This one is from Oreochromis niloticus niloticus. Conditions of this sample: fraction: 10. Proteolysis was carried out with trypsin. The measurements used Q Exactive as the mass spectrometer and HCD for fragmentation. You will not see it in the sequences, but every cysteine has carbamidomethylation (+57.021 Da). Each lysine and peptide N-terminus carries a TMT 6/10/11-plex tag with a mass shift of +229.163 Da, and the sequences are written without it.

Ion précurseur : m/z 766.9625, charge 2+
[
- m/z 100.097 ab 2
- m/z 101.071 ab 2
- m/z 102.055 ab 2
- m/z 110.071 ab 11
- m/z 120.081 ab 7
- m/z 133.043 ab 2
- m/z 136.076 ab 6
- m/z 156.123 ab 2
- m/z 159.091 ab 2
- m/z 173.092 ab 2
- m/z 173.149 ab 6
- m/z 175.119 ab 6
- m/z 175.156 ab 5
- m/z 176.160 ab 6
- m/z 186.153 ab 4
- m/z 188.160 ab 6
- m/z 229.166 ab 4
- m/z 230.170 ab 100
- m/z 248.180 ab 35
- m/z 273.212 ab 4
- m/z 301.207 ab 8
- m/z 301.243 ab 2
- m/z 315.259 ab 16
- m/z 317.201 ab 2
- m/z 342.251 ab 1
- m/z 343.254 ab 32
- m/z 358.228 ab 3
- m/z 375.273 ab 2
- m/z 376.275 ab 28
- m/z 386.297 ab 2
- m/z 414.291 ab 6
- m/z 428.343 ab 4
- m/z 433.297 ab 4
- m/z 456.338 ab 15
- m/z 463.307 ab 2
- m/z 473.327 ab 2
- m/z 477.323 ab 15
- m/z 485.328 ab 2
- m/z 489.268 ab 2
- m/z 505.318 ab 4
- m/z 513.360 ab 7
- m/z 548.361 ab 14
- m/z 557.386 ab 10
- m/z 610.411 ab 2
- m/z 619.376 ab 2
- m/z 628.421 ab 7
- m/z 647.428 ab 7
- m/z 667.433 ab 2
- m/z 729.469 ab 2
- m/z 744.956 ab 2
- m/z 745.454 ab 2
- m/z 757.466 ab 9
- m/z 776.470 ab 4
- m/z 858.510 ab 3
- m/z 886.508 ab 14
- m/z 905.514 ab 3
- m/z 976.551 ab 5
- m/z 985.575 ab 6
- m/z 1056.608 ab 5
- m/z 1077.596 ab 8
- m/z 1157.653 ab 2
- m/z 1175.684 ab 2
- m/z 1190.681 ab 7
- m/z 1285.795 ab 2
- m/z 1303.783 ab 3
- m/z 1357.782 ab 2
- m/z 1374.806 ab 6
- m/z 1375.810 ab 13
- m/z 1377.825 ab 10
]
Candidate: LLTAEEVATK, very likely
PTMs: only the fixed ones | Chemical formula: C63[13C]8H123N13[15N]2O21 | Calculated monoisotopic mass: 1531.9227 Da | Intensity explained: 61% | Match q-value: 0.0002 | Species: Oreochromis niloticus | Observed mass: 1531.910 Da
Fragment ions: y1 at 376.275, y2 at 477.323, y3 at 548.361, y4 at 647.428, y5 at 776.470, y6 at 905.514, y7 at 976.551, y8 at 1077.596, y9 at 1190.681, b1 at 343.254, b2 at 456.338, b3 at 557.386, b4 at 628.421, b5 at 757.466, b6 at 886.508, b7 at 985.575, b8 at 1056.608, b9 at 1157.653, b4-18 at 610.411, a1 at 315.259, a2 at 428.343, a5 at 729.469, a6 at 858.510, internal-TA at 173.092, imm(E) at 102.055, tag ion at 230.170